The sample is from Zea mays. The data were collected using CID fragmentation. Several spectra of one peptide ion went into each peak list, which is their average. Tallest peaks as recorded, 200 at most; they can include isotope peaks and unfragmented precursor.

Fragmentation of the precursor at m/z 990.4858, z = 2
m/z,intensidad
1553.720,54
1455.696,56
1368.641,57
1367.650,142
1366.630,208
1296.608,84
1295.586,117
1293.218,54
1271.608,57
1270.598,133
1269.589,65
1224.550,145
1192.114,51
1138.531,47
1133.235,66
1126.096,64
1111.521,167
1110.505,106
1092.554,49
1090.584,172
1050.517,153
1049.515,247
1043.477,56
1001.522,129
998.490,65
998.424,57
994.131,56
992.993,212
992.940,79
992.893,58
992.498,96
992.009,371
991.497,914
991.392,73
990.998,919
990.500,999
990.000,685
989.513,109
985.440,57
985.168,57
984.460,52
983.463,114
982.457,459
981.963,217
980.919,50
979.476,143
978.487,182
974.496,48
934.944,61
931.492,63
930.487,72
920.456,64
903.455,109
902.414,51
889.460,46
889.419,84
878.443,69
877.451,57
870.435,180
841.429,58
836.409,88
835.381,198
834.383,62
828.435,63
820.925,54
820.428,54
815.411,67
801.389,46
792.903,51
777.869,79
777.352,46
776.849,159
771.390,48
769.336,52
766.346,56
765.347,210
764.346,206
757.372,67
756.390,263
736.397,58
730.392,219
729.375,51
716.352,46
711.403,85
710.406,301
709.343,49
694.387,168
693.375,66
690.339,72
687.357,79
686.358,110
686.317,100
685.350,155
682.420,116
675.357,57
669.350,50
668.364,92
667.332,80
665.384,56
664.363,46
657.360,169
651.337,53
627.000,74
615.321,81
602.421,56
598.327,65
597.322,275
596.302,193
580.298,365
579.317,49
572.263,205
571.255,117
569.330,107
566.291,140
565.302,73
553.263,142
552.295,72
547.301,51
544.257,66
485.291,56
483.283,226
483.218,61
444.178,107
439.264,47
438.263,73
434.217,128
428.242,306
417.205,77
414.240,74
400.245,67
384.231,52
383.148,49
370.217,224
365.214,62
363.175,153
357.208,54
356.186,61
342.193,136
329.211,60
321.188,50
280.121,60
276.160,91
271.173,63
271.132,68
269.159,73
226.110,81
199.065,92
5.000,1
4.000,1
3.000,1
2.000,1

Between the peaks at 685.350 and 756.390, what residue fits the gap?
Observed 71.040, residue mass 71.037, matched to alanine (A).

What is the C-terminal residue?
Lysine, K.

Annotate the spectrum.
363.175 y3 +SEK, 434.217 y4 +A, 547.301 y5 +I, 764.346 y7 +GC[Carbamidomethyl], 835.381 y8 +A, 982.457 y9 +F, 1110.505 y10 +Q, 1224.550 y11 +N, 1295.586 y12 +A, 1366.630 y13 +A, 776.849 y14 2+ +W, 428.242 b5, 685.350 b7 +WA, 756.390 b8 +A, 870.435 b9 +N, 998.490 b10 +Q, 483.218 y9-NH3 2+, 226.110 b3-H2O, 596.302 b6-H2O, 400.245 a5, 657.360 a7, 981.963 precursor-NH3 2+, 357.208 ATAL internal, 686.358 b7 isotope, 687.357 b7 2nd isotope, 777.352 y14 2+ isotope, 983.463 y9 isotope, 984.460 y9 2nd isotope, 1296.608 y12 isotope, 1367.650 y13 isotope, 1368.641 y13 2nd isotope

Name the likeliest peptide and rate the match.
AATALWAANQFAGC[Carbamidomethyl]IASEK
Confidence: almost certain, 98%

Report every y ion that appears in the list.
y3, y4, y5, y7, y8, y9, y10, y11, y12, y13 and y14.

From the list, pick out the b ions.
b5, b7, b8, b9 and b10.

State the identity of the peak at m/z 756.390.
At m/z 756.390 the ion is b8, which denotes the first 8 residues (AATALWAA), charge 1+.